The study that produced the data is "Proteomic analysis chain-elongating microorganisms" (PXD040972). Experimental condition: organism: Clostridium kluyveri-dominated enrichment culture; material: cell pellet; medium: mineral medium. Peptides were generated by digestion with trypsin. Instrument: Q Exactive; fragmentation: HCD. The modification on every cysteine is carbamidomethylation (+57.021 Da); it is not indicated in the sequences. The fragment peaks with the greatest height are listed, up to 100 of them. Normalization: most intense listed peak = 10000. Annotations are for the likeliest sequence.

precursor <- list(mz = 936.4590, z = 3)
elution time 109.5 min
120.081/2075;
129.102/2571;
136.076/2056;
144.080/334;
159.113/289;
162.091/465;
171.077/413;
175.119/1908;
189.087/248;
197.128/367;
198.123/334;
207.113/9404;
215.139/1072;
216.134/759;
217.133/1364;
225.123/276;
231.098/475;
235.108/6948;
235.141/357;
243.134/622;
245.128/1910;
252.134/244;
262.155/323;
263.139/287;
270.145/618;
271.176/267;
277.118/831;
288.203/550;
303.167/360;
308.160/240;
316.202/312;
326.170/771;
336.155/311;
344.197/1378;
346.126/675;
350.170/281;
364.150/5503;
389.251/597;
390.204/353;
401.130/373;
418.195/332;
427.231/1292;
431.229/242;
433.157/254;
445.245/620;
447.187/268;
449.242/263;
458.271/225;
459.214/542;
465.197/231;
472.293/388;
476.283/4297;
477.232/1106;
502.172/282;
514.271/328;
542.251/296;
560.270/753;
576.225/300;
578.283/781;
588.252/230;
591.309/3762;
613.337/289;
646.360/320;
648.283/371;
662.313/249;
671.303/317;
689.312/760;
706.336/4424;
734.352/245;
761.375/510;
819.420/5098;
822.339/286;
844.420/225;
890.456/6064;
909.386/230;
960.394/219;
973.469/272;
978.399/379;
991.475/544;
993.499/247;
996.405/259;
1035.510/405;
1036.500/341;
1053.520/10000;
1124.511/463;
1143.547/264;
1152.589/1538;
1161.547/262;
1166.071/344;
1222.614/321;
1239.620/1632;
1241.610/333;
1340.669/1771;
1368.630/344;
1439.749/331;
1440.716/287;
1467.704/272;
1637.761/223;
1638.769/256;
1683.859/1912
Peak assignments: y1 175.119, y2 288.203, y3 389.251, y4 476.283, y5 591.309, y6 706.336, y7 819.420, y8 890.456, y9 1053.520, y10 1152.589, y11 1239.620, y12 1340.669, y13 1439.749, y15 1683.859, y21(2+) 1166.071, y22(2+) 1222.614, b2 235.108, b3 364.150, b4 477.232, b5 578.283, b8 909.386, b10 1124.511, b12 1368.630, b13 1467.704, b13(2+) 734.352, y2-17 271.176, y4-18 458.271, y9-18 1035.510, y9-17 1036.500, b5-18 560.270, b6-18 689.312, b9-18 978.399, b15-18 1637.761, a2 207.113, a3 336.155, a4 449.242, internal-TS-18 171.077, internal-TS 189.087, internal-LT-18 197.128, internal-SK-18 198.123, internal-LT 215.139, internal-SK 216.134, internal-PF-28 217.133, internal-EL-18 225.123, internal-TE 231.098, internal-EL 243.134, internal-PF 245.128, internal-VY 263.139, internal-FE 277.118, internal-SSK 303.167, internal-PFV 344.197, internal-TED 346.126, internal-SVY 350.170, internal-FEL 390.204, internal-DSSK 418.195, internal-TEDS 433.157, internal-PFVT 445.245, internal-KPFV 472.293, imm F 120.081, imm Y 136.076, b15-18 13C 1638.769
Likeliest peptide: SFELTEDSSKPFVTSVYALDDSTIR, probability 99%
Modifications: none
Monoisotopic mass: 2806.3549 Da
Error: +0.1 ppm
Share of listed intensity explained: 85%
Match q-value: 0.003
Precursor neutral mass: 2806.355 Da